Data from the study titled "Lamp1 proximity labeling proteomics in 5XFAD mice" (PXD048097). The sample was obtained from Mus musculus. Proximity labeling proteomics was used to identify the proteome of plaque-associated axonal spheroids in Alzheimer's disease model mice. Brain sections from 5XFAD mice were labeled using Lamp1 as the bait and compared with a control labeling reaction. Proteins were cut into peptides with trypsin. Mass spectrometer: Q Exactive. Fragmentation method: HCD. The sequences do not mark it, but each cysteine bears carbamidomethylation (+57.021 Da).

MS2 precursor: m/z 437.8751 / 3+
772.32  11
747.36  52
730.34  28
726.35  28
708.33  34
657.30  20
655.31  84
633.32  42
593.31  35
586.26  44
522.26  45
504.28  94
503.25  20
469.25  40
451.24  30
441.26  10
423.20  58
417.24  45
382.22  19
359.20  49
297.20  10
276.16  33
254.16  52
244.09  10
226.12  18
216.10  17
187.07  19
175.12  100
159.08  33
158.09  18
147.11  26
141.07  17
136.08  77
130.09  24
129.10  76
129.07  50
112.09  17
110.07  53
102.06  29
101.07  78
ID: RPQSADAYM[+15.9949]TR [0.99]
Modified residues: oxidation on M9 | Cleavages seen: 9 of 10 | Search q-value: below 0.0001 | Neutral mass: 1310.603 Da | Order not fixed by the main ion series: R1-P2
Explained peaks:
* 101.07 = immonium Q
* 112.09 = immonium R-NH3
* 136.08 = immonium Y
* 141.07 = internal SA-H2O
* 158.09 = y1-NH3
* 159.08 = internal SA
* 175.12 = y1
* 187.07 = internal AD
* 216.10 = internal QS
* 226.12 = b4-H2O++
* 254.16 = b2
* 276.16 = y2
* 359.20 = y3-CH4SO
* 382.22 = b3
* 423.20 = y3
* 441.26 = a4
* 451.24 = b4-H2O
* 469.25 = b4
* 522.26 = y4-CH4SO
* 586.26 = y4
* 655.31 = b6
* 657.30 = y5
* 708.33 = y6-CH4SO
* 726.35 = b7
* 772.32 = y6